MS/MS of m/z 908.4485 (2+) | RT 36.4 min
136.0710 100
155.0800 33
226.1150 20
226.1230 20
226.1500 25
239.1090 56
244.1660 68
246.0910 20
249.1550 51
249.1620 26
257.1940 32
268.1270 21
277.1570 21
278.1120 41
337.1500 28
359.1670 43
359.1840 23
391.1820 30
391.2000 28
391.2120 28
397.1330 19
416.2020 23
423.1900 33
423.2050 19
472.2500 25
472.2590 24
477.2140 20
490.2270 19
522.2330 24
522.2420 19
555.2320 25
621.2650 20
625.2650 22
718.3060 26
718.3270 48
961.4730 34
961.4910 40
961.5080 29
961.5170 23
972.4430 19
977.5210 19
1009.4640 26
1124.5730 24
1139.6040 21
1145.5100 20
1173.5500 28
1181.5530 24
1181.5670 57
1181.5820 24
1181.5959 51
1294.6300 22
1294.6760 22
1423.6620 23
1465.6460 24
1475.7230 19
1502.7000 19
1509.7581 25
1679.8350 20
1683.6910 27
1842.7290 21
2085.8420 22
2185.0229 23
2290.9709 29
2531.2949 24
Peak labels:
ion	m/z
y(2)	244.1660
a(2)	249.1620
b(2)	277.1570
y(3)	359.1840
b(3)	391.2000
y(8)-H2O++	472.2500
y(4)	490.2270
b(4)	522.2420
y(8)	961.4730
y(9)	1124.5730
y(10)	1181.5670
y(11)	1294.6300
Possible peptides:
#1 IYNMIGYPNFIMDPK - 99%
Calculated monoisotopic mass: 1814.8735 Da
Precursor mass error: +4.9 ppm
Explained intensity: 20%
Backbone bonds with an ion: 9 of 14
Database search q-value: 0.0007
Protein: Endothelin-converting enzyme 1 (ECE1, P42892)
Measured neutral mass: 1814.882 Da
Residues whose order the peaks leave open: I1-Y2, P8-I11, P14-K15

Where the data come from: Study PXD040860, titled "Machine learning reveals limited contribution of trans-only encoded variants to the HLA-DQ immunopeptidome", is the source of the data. Species sampled: Homo sapiens. Experimental condition: run type: fraction series; strain: IHW09013; material: HLA-homozygous B lymphoblastoid cells; medium: RPMI with 15% fetal bovine serum and sodium pyruvate; extract: HLA-DQ-bound peptides (SPVL3 antibody affinity eluate); fraction: RP-HPLC fraction 26. The peptides under study were measured in the absence of a protease digestion step. Run on TripleTOF 5600.